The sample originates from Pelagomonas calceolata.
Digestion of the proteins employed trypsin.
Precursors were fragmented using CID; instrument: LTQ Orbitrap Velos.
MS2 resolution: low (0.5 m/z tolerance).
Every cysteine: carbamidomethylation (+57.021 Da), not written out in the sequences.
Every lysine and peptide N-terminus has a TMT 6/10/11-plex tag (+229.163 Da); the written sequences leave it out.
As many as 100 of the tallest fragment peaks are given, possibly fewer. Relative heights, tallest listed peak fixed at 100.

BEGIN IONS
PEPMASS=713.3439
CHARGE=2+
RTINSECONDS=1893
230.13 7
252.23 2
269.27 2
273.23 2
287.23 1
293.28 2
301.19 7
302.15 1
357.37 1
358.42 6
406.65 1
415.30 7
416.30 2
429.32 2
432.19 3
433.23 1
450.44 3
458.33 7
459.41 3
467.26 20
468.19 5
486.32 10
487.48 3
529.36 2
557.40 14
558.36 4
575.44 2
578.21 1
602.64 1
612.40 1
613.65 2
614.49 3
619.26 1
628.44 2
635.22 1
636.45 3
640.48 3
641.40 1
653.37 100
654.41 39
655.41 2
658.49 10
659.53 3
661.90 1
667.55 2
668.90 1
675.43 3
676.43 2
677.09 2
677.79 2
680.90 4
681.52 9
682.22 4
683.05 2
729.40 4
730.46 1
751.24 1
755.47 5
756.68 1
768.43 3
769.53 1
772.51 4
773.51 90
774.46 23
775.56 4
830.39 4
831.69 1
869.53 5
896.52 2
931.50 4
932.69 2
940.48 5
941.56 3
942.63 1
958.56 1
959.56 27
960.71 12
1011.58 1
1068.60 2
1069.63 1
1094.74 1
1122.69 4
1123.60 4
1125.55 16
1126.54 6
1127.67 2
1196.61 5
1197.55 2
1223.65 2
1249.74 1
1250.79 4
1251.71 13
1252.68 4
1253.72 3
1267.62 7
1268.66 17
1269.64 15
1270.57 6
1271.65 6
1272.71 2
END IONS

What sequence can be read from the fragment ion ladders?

The neutral mass calculated from the precursor m/z 713.3439 and charge 2+ is 1424.673 Da.

y series, read from the C-terminus, beginning at water plus a proton (19.018):
y(n) 467.26: +448.24 = a gap (residues unknown)
y(n) 653.37: +186.11 = possibly W, or A + D, or E + G, or S + V (order not shown)
y(n) 768.43: +115.06 = D
y(n) 869.53: +101.10 = T
y(n) 940.48: +70.95 = A
y(n) 1068.60: +128.12 = possibly Q, or A + G (order not shown)
y(n) 1125.55: +56.95 = G
From the final y ion to the full peptide (MH+): 300.13 = A with the terminal +229.16

From a start of one proton (1.007), the b ions read from the N-terminal end:
b1 301.19: +300.18 = A with the terminal +229.16
b2 358.42: +57.23 = G
b3 415.30: +56.88 = G
b4 486.32: +71.02 = A
b5 557.40: +71.08 = A
b6 658.49: +101.09 = T
b7 773.51: +115.02 = D
b8 830.39: +56.88 = G
b9 959.56: +129.17 = E
b10 1122.69: +163.13 = Y
b11 1251.71: +129.02 = E
From the final b ion to the full peptide (MH+, water subtracted): 155.96 = R

The peptide matched here is AGGAATDGEYER; its mass is calculated as 1424.673 Da.

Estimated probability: 99%
Fragment ions:
y3 467.26
y5 653.37
y6 768.43
y7 869.53
y8 940.48
y10 1068.60
y11 1125.55
b1 301.19
b2 358.42
b3 415.30
b4 486.32
b5 557.40
b6 658.49
b7 773.51
b8 830.39
b9 959.56
b10 1122.69
b11 1251.71
b6-H2O 640.48
b7-H2O 755.47
a4 458.33
a5 529.36
a9 931.50
b3 isotope 416.30
y3 isotope 468.19
b4 isotope 487.48
b5 isotope 558.36
y5 isotope 654.41
b6 isotope 659.53
y6 isotope 769.53
b7 isotope 774.46
b9 isotope 960.71
y10 isotope 1069.63
y11 isotope 1126.54
b11 isotope 1252.68